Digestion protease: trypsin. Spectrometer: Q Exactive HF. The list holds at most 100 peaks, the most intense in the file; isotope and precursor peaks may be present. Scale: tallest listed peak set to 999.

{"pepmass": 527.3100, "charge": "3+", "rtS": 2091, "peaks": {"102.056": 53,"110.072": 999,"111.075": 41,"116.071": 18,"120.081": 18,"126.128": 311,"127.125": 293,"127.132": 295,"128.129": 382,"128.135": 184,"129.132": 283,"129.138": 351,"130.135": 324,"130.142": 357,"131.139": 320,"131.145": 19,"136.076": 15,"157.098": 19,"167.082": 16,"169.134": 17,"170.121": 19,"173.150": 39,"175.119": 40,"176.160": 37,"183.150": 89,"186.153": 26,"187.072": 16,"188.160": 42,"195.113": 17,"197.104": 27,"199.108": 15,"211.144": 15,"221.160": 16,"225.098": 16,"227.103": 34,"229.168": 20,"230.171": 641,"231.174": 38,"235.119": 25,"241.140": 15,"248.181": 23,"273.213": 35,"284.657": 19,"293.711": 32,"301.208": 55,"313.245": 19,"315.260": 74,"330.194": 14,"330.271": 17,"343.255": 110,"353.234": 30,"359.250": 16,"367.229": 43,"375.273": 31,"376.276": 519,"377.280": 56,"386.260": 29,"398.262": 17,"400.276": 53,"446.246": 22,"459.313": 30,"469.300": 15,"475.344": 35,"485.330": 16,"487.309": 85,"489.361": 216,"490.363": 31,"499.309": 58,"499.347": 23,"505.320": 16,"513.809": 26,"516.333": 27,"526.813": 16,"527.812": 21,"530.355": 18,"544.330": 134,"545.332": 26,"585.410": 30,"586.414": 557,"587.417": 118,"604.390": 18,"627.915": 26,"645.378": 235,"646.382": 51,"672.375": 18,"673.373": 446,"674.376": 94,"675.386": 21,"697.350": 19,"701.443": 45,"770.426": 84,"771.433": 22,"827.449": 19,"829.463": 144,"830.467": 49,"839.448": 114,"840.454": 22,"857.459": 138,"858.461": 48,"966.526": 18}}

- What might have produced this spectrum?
  (tmt)-LGSGEPSHPIK(tmt)
Conf.: 90%

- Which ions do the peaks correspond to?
  y1 376.28
y2 489.36
y3 586.41
y3^2+ 293.71
b1 343.26
b2 400.28
b3 487.31
b4 544.33
b5 673.37
b6 770.43
b7 857.46
y1-NH3 359.25
b3-H2O 469.30
b7-H2O 839.45
a1 315.26
a3 459.31
a4 516.33
a5 645.38
a7 829.46
PI-CO internal 183.15
GE internal 187.07
SH-CO internal 197.10
EP-CO internal 199.11
PI internal 211.14
SH internal 225.10
EP internal 227.10
HP internal 235.12
imm E 102.06
imm H 110.07
tag ion 230.17
reporter ion 126.13
reporter ion 127.13
reporter ion 127.13
reporter ion 128.13
reporter ion 128.14
reporter ion 129.13
reporter ion 129.14
reporter ion 130.14
reporter ion 130.14
reporter ion 131.14
reporter ion 131.15
imm H M+1 111.08
tag ion M+1 231.17
y1 M+1 377.28
y2 M+1 490.36
b4 M+1 545.33
y3 M+1 587.42
a5 M+1 646.38
b5 M+1 674.38
b5 M+2 675.39
b6 M+1 771.43
a7 M+1 830.47
b7-H2O M+1 840.45
b7 M+1 858.46